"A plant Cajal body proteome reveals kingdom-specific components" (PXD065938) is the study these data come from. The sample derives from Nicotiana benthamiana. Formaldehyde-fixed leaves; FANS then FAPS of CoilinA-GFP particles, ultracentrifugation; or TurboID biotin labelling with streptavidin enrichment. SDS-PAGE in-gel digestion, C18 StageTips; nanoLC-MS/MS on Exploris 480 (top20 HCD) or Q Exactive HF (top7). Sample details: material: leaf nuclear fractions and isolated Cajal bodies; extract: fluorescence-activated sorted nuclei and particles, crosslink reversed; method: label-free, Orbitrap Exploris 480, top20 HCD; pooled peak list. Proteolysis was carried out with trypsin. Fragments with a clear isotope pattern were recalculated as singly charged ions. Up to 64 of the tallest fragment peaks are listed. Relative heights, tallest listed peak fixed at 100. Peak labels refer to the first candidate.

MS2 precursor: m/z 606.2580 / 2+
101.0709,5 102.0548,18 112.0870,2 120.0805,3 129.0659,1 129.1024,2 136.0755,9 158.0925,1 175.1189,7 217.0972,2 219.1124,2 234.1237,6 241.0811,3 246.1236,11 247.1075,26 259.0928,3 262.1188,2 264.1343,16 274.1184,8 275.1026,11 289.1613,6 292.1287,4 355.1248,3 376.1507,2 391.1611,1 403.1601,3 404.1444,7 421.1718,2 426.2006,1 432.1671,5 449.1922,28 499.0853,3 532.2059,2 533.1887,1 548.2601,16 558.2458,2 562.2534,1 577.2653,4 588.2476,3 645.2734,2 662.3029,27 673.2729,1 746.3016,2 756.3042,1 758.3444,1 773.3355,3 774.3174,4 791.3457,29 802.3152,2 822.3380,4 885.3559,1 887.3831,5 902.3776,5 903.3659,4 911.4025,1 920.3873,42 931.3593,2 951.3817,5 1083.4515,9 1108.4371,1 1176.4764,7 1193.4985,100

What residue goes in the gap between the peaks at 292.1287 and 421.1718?
Here the gap is 129.0431, a match for glutamate (E) with its residue mass of 129.0426.

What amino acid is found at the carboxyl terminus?
Arginine (R)

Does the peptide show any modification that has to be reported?
Yes - carbamidomethylation on C7.

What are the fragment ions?
175.1189 (y1), 289.1613 (y2), 449.1922 (y3), 548.2601 (y4), 662.3029 (y5), 791.3457 (y6), 920.3873 (y7), 1083.4515 (y8), 292.1287 (b2), 421.1718 (b3), 158.0925 (y1-NH3), 432.1671 (y3-NH3), 645.2734 (y5-NH3), 773.3355 (y6-H2O), 774.3174 (y6-NH3), 902.3776 (y7-H2O), 903.3659 (y7-NH3), 274.1184 (b2-H2O), 275.1026 (b2-NH3), 403.1601 (b3-H2O), 404.1444 (b3-NH3), 532.2059 (b4-H2O), 533.1887 (b4-NH3), 746.3016 (b6-NH3), 101.0709 (a1), 264.1343 (a2), 241.0811 (internal EE-H2O), 259.0928 (internal EE), 102.0548 (imm E), 112.0870 (imm R-NH3), 136.0755 (imm Y)

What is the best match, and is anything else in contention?
QYEENVC[Carbamidomethyl]NR
Certainty: 0.99

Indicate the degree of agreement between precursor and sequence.
With a calculated m/z of 606.2591, the error comes to -1.8 ppm.

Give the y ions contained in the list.
y1, y2, y3, y4, y5, y6, y7 and y8.

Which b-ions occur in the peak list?
b2 and b3.